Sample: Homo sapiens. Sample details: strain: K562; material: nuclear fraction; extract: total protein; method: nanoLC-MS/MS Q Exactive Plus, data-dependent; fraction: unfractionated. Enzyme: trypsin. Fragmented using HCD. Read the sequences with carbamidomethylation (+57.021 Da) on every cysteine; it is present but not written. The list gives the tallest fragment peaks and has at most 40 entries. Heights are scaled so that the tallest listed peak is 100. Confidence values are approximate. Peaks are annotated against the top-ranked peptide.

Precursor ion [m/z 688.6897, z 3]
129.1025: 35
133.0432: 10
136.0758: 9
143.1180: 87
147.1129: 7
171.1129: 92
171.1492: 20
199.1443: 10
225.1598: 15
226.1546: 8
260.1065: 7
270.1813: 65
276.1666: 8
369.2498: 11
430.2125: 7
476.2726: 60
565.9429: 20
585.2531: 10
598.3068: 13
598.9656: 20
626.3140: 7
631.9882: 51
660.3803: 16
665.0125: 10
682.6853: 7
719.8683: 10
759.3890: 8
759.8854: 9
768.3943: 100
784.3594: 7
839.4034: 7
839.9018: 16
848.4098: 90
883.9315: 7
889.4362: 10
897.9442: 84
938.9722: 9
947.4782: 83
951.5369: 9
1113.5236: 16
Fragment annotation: y1 147.11; y5 660.38; y7 951.54; y7 2+ 476.27; y9 2+ 598.31; y11 2+ 719.87; y12 2+ 768.39; y13 2+ 848.41; y14 2+ 897.94; y14 3+ 598.97; y15 2+ 947.48; y15 3+ 631.99; y16 3+ 665.01; b2 171.11; b3 270.18; b4 369.25; b10 1113.52; y1-H2O 129.10; y12-H2O 2+ 759.39; y12-NH3 2+ 759.89; y13-H2O 2+ 839.40; y13-NH3 2+ 839.90; y14-NH3 2+ 889.44; y15-NH3 2+ 938.97; a2 143.12; precursor-H2O 3+ 682.69; int. VV-CO 171.15; int. VV 199.14; int. PK 226.15; int. VC 260.11; int. PKDED 585.25; C(cam) immonium 133.04; Y immonium 136.08
Suggested sequence: AVVVCPKDEDYKQRTQK
Estimated confidence: very strong
Lower-ranked matches: none close
Modified residues: only the fixed ones
Calculated mass: 2063.0470 Da
Precursor error: +0.1 ppm
Matched intensity: 93%
Source protein: Heterogeneous nuclear ribonucleoprotein U (HNRNPU, Q00839)
Measured neutral mass: 2063.047 Da